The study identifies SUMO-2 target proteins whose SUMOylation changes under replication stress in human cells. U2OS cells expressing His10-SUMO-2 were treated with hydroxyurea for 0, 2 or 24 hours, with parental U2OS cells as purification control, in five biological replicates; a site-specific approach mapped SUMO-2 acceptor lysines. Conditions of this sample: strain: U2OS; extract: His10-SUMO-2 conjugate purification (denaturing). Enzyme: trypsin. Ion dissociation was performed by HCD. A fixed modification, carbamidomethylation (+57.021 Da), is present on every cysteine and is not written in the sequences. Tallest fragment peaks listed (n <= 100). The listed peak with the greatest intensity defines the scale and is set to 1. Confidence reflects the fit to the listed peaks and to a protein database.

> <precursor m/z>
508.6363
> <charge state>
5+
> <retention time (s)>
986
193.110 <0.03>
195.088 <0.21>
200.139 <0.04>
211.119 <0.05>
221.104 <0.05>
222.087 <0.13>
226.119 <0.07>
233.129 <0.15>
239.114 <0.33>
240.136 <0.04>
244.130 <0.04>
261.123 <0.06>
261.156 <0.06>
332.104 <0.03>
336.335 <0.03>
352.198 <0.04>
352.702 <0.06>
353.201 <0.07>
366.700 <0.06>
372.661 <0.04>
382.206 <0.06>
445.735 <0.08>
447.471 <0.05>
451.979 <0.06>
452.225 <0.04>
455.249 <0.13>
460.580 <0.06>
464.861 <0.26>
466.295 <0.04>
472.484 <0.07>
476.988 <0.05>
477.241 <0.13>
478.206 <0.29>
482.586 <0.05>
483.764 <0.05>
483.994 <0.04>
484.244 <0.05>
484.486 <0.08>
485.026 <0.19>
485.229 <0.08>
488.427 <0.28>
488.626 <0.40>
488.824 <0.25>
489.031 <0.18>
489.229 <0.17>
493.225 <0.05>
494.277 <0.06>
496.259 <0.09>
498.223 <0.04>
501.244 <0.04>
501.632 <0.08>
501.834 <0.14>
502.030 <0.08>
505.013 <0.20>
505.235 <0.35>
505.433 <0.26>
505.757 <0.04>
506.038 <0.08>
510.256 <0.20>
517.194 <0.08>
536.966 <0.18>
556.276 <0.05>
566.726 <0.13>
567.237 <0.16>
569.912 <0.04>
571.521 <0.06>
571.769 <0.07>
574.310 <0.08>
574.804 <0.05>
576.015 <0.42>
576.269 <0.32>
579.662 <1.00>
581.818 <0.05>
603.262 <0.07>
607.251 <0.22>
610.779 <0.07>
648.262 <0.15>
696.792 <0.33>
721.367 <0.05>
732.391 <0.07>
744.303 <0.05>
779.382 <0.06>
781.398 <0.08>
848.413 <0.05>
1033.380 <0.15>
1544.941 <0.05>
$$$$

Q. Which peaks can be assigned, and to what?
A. y2 +NK at 261.156 | y4 +GC at 478.206 | y5 +E at 607.251 | y6 +H at 744.303 | y6^2 at 372.661 | y8 +CE at 1033.380 | y8^2 at 517.194 | y9^2 +V at 566.726 | y10^2 +Y at 648.262 | y11^2 +P at 696.792 | y11^3 at 464.861 | y15^3 at 603.262 | y20^5 at 488.427 | b2 +TH at 239.114 | b3 +L at 352.198 | b6 +RSH at 732.391 | b6^2 at 366.700 | b8^2 +TG at 445.735 | b9^2 +E at 510.256 | b10^2 +K at 574.310 | b14^3 at 556.276 | y2-NH3 at 244.130 | b2-H2O at 221.104 | b9-H2O^2 at 501.244 | a2 at 211.119 | prec-NH3^5 at 505.235 | int GCN at 332.104 | y20^5 isotope at 488.626 | y20^5 2nd isotope at 488.824 | prec-NH3^5 isotope at 505.433

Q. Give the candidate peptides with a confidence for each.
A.
1) THLRSHTGEKPYVCEHEGCNK | 0.99